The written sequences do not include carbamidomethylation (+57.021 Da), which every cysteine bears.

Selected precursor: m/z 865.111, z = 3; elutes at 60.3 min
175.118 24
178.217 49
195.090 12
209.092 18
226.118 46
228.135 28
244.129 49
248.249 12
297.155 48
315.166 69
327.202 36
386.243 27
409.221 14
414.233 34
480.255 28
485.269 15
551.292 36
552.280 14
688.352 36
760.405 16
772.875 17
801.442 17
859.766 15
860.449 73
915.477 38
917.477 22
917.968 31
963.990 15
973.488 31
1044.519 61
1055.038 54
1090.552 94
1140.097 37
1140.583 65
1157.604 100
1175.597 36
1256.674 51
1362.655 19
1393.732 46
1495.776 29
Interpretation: DKAVAFQNPQTHVIENLHAAAYR
Confidence: 99%
Modified residues: none | Monoisotopic mass: 2592.3197 Da | Cleavages seen: 17 of 22 | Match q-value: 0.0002 | From protein: Cytochrome b-c1 complex subunit 2, mitochondrial (UQCRC2, P22695) | Residues: 161-183 | Organism: Homo sapiens | Measured neutral mass: 2592.311 Da | Cleavage: one end was not made by the enzyme | Order not fixed by the main ion series: D1-K2, F6-Q7, P9-T11, A21-Y22
Fragment matches:
y(10): 1157.604
y(19)^2: 1090.552
y(15)^2: 860.449
b(3): 315.166
y(10)-NH3: 1140.583
y(9): 1044.519
y(18)^2: 1055.038
y(11): 1256.674
b(2): 244.129
b(3)-H2O: 297.155
b(2)-H2O: 226.118
y(12): 1393.732
y(8): 915.477
y(20)^2: 1140.097
y(21)^2: 1175.597
y(6): 688.352
y(5): 551.292
b(4): 414.233
int NL: 228.135
y(4): 480.255
y(1): 175.118
y(16)^2: 917.477
y(7): 801.442
b(7): 760.405
b(5): 485.269
y(3): 409.221

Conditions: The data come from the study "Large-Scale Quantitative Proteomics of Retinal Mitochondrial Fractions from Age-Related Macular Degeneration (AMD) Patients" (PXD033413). Organism of origin: Homo sapiens. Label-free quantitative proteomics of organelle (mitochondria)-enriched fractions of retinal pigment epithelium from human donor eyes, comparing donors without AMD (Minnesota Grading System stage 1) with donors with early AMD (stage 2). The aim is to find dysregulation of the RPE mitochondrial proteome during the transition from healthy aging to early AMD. Digested with trypsin. Spectrometer: Orbitrap Fusion Lumos.